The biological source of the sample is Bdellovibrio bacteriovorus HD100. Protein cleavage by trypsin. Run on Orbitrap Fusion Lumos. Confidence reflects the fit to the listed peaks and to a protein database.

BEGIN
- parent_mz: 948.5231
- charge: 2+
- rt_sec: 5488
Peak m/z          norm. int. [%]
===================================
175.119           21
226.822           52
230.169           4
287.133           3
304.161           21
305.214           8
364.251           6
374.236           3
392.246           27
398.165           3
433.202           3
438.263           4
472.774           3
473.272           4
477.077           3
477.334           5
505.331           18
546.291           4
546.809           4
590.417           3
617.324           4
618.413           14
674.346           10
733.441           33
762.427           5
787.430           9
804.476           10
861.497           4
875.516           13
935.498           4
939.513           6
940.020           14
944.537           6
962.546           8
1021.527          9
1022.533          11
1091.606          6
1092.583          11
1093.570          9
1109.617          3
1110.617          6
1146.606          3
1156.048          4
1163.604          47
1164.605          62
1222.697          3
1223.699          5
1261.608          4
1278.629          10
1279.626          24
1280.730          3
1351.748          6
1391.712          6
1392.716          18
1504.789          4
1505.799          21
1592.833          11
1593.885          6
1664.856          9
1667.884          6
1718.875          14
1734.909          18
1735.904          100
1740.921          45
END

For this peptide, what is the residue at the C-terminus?
R = arginine.

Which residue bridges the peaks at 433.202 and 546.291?
The peaks are 113.089 apart, matching leucine or isoleucine (L/I) with residue mass 113.084.

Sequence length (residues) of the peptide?
Length: 15 residues.

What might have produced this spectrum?
(+304.21)-SLLDAASFIGAIEER
Certainty: confident, 99%

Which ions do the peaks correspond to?
y11+ isotope 1164.605, y11+ 1163.604, b4+ 733.441, b1+ 392.246, y1+ 175.119, y2+ 304.161, b2+ 505.331, b3+ 618.413, b6+ 875.516, y9+ isotope 1022.533, y12+ 1278.629, y6+ 674.346, b5+ 804.476, y7+ 787.430, y9+ 1021.527, b7+ 962.546, whole tag 305.214, b8-H2O+ 1091.606, p-H2O++ 939.513, y13+ 1391.712, a1+ 364.251, b7-H2O+ 944.537, a2+ 477.334, y14+ 1504.789, y4+ 546.291, y5+ 617.324, y12-NH3+ 1261.608, b8+ 1109.617, y2-NH3+ 287.133, y3+ 433.202, b9+ 1222.697, a3+ 590.417

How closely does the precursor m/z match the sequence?
The m/z should be 948.5235 in theory, so the error is -0.4 ppm.